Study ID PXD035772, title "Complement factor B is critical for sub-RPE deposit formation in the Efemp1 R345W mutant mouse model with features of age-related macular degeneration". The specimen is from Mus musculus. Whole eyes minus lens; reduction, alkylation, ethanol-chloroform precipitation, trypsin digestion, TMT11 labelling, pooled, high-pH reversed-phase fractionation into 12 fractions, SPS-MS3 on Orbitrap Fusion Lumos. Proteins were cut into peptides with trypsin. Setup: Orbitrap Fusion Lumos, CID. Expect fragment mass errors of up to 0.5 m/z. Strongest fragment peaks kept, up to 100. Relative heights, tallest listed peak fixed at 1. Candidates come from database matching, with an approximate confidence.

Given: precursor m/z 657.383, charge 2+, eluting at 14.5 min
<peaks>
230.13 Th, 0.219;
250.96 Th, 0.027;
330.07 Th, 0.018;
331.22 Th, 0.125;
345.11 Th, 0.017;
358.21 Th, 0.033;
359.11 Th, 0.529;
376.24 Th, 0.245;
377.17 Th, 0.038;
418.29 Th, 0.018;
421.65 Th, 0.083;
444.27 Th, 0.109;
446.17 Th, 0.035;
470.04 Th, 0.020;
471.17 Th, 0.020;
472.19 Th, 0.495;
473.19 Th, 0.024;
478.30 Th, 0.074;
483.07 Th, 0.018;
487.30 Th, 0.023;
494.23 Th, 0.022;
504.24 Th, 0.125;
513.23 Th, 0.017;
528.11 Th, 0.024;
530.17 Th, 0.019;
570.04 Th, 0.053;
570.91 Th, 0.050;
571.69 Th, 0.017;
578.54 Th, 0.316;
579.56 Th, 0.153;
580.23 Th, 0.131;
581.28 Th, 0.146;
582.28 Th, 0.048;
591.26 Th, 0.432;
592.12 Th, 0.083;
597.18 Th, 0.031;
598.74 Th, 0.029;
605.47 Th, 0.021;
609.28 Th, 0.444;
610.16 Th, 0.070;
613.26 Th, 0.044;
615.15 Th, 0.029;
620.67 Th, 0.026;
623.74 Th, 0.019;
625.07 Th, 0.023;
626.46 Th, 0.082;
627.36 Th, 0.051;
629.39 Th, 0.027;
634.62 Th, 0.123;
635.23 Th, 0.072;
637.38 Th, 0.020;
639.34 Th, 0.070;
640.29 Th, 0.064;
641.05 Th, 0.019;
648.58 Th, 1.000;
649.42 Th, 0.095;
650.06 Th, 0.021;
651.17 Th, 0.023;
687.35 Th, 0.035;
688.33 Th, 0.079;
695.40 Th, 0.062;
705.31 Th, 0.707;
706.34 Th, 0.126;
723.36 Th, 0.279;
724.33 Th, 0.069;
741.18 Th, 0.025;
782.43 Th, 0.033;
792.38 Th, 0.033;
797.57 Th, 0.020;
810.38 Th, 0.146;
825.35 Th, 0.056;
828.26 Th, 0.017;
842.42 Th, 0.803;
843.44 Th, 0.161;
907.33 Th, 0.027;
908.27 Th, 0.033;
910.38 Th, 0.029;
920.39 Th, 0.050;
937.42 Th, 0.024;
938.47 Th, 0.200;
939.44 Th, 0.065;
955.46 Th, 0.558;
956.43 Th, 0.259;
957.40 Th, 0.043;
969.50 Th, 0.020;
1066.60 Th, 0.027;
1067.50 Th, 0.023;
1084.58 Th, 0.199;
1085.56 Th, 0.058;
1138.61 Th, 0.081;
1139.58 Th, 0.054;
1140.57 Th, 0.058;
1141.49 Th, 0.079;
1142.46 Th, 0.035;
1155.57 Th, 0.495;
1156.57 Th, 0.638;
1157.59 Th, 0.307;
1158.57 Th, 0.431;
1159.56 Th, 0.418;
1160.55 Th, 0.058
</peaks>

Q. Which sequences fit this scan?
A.
1. [TMT6plex]-ELHNSQK[TMT6plex] | 99%

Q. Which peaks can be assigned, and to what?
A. 331.22 a1 | 358.21 y1-H2O | 359.11 b1 | 376.24 y1 | 377.17 y1 iso1 | 421.65 y5 2+ | 444.27 a2 | 472.19 b2 | 473.19 b2 iso1 | 487.30 y2-NH3 | 504.24 y2 | 581.28 a3 | 591.26 y3 | 592.12 y3 iso1 | 609.28 b3 | 610.16 b3 iso1 | 648.58 prec-H2O 2+ | 687.35 y4-H2O | 688.33 y4-NH3 | 705.31 y4 | 723.36 b4 | 724.33 b4 iso1 | 792.38 b5-H2O | 810.38 b5 | 825.35 y5-NH3 | 842.42 y5 | 843.44 y5 iso1 | 910.38 a6 | 920.39 b6-H2O | 937.42 y6-H2O | 938.47 b6 | 939.44 b6 iso1 | 955.46 y6 | 956.43 y6 iso1

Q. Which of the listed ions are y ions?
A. y1, y2, y3, y4, y5 and y6.

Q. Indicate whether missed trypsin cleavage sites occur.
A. Zero.

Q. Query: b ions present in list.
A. b1, b2, b3, b4, b5 and b6.

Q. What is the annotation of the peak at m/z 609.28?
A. m/z 609.28: b3, the first 3 residues (ELH), charge 1+.